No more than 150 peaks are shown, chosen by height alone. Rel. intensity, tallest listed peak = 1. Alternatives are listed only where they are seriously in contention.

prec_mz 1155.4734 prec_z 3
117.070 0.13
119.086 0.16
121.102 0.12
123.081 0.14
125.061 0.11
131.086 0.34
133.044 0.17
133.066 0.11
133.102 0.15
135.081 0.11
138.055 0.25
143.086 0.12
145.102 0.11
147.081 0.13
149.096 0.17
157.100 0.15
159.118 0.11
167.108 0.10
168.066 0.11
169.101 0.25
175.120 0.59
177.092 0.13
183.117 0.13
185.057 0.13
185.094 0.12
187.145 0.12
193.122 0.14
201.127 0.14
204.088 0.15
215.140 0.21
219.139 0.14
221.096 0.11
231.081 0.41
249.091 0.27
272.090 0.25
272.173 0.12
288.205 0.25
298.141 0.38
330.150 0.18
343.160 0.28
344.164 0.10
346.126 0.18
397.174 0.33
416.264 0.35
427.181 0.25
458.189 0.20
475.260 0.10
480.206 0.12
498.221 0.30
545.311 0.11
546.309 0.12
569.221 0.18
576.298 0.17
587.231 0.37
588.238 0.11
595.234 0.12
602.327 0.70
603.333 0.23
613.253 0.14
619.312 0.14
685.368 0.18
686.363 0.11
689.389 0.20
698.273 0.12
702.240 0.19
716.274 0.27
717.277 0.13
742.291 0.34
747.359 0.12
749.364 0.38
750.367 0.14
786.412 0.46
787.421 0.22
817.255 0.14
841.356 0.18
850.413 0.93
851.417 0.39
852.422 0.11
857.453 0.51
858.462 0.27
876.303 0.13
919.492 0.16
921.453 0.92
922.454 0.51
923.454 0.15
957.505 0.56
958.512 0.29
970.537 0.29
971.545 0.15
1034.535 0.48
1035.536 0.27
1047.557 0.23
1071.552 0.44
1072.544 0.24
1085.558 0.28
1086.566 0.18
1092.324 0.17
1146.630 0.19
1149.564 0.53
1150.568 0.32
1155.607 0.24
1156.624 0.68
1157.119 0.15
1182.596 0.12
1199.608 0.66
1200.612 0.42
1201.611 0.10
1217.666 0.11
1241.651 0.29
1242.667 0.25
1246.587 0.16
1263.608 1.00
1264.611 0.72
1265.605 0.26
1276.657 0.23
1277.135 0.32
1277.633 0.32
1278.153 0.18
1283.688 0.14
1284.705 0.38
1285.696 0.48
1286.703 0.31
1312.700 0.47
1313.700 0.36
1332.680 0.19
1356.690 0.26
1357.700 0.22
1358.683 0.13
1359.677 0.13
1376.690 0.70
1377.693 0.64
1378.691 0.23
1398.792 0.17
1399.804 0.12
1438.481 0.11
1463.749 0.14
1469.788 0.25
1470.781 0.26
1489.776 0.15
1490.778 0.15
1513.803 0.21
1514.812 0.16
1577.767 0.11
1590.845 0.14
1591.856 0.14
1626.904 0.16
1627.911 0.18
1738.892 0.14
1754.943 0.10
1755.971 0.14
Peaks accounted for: immonium C(cam) at 133.04 | y1 at 175.12 | b2-H2O at 185.06 | b3-H2O at 272.09 | y2 at 288.21 | internal PAE at 298.14 | internal LND at 343.16 | internal LND+i at 344.16 | y3 at 416.26 | internal PAEE at 427.18 | b5 at 458.19 | internal M[Oxidation]TLL at 475.26 | y4 at 545.31 | b6-H2O at 569.22 | b6 at 587.23 | b6+i at 588.24 | y5 at 602.33 | y5+i at 603.33 | y6-CH4SO at 685.37 | b7-H2O at 698.27 | internal PAEEC[Carbamidomethyl]D at 702.24 | b7 at 716.27 | b7+i at 717.28 | y6 at 749.36 | y6+i at 750.37 | y7-CH4SO at 786.41 | y7-CH4SO+i at 787.42 | y7 at 850.41 | y7+i at 851.42 | y7+2i at 852.42 | y8-CH4SO at 857.45 | y8-CH4SO+i at 858.46 | b8 at 876.30 | y8 at 921.45 | y8+i at 922.45 | y8+2i at 923.45 | y9-CH4SO at 970.54 | y9-CH4SO+i at 971.55 | y9 at 1034.54 | y9+i at 1035.54 | y10-CH4SO at 1085.56 | y10-CH4SO+i at 1086.57 | y10 at 1149.56 | y10+i at 1150.57 | y11-CH4SO at 1199.61 | y11-CH4SO+i at 1200.61 | y11-CH4SO+2i at 1201.61 | y11-NH3 at 1246.59 | y11 at 1263.61 | y11+i at 1264.61 | y11+2i at 1265.61 | y12-CH4SO at 1312.70 | y12-CH4SO+i at 1313.70 | y12-H2O at 1358.68 | y12-H2O+i at 1359.68 | y12 at 1376.69 | y12+i at 1377.69 | y12+2i at 1378.69 | y13 at 1489.78 | y13+i at 1490.78
Best hit: DSSPAEEC[Carbamidomethyl]DDC[Carbamidomethyl]DSC[Carbamidomethyl]VM[Oxidation]TLLNDLATM[Oxidation]GEQLR (prob. 99%)
Bond coverage: 17 of 29 | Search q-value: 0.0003 | From protein: Laminin subunit alpha-3 (LAMA3, Q16787) | Location: 1812-1841 | Order taken from the database: D1-A5, D9-T17

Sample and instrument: Sample species: Homo sapiens. Recorded for this sample: material: integrin adhesion complexes from keratinocytes; time: 72 h culture; extract: DTBP-crosslinked integrin adhesion complex isolation, in-gel trypsin digestion. Cleavage enzyme: trypsin. Note that the instrument was Q Exactive HF.